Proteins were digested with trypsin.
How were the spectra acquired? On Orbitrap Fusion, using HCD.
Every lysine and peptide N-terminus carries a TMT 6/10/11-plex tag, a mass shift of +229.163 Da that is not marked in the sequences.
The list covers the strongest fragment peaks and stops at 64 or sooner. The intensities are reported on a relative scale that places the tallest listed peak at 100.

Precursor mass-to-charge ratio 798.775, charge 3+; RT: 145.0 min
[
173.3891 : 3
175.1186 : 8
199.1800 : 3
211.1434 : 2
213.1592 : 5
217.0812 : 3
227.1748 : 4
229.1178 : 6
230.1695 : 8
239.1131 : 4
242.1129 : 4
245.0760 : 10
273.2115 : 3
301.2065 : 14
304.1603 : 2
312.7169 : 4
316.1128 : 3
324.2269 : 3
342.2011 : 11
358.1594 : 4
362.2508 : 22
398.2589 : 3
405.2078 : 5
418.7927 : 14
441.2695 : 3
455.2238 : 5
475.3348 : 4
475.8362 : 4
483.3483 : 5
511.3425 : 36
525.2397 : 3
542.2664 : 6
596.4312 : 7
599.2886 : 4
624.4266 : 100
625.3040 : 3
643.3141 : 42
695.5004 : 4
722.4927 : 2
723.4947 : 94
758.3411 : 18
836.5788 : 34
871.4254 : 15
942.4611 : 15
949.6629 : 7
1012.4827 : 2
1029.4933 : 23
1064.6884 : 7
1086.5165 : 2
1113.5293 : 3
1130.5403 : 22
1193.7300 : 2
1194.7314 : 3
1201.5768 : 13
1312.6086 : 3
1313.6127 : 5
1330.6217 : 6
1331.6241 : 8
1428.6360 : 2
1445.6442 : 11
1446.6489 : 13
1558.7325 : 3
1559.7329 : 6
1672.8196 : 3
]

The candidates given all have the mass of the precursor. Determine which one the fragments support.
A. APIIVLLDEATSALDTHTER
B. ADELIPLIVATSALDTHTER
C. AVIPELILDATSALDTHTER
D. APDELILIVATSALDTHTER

APIIVLLDEATSALDTHTER, candidate A. Matched b and y ions by option: 23 for A, 13 for B, 13 for C and 14 for D.

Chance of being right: 99%
Labelled peaks: 175.1186 -> y1, 199.1800 -> internal-II-CO, 211.1434 -> internal-PI, 213.1592 -> internal-IV, 217.0812 -> internal-DT, 227.1748 -> internal-II, 229.1178 -> internal-LD, 230.1695 -> cleaved tag, 239.1131 -> internal-TH, 245.0760 -> internal-DE, 273.2115 -> a1, 301.2065 -> b1, 304.1603 -> y2, 316.1128 -> internal-DEA, 324.2269 -> internal-PII, 342.2011 -> internal-LLD, 358.1594 -> internal-LDE, 398.2589 -> b2, 405.2078 -> y3, 441.2695 -> internal-VLLD, 483.3483 -> a3, 511.3425 -> b3, 525.2397 -> y4-NH3, 542.2664 -> y4, 596.4312 -> a4, 624.4266 -> b4, 625.3040 -> y5-H2O, 643.3141 -> y5, 695.5004 -> a5, 723.4947 -> b5, 758.3411 -> y6, 836.5788 -> b6, 871.4254 -> y7, 942.4611 -> y8, 949.6629 -> b7, 1029.4933 -> y9, 1064.6884 -> b8, 1130.5403 -> y10, 1193.7300 -> b9, 1194.7314 -> b9 isotope, 1201.5768 -> y11, 1312.6086 -> y12-H2O, 1330.6217 -> y12, 1331.6241 -> y12 isotope, 1445.6442 -> y13, 1446.6489 -> y13 isotope, 1558.7325 -> y14